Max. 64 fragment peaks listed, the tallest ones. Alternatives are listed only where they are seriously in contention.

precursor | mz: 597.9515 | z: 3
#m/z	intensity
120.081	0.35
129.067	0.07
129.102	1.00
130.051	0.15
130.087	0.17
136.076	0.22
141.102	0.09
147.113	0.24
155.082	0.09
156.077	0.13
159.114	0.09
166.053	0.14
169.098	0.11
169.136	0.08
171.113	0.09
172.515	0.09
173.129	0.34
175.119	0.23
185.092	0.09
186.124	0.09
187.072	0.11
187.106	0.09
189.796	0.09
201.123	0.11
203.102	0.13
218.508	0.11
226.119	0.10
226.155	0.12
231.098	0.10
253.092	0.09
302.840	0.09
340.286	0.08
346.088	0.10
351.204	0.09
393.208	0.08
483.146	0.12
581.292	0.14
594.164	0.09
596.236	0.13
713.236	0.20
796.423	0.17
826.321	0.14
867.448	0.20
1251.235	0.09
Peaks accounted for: F immonium at 120.081, y1-H2O at 129.102, y1-NH3 at 130.087, y1 at 147.113, a2 at 203.102, b2 at 231.098, internal-DDD at 346.088, y3 at 351.204, internal-HDDD at 483.146, y5 at 581.292, b6 at 713.236, y7 at 796.423, b7 at 826.321, y8 at 867.448
Best match: TEHDDDLVASKTEGFK [99%]
PTMs: none; Molecular formula: C76H118N20O30; Precursor mass error: +0.2 ppm; Bond coverage: 8 of 15; Observed mass: 1790.833 Da

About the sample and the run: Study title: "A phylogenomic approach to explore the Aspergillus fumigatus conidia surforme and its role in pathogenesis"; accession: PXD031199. Sample details: material: conidial surface peptides (trypsin shaving); medium: potato dextrose agar. Protease: trypsin. Acquired on Q Exactive HF.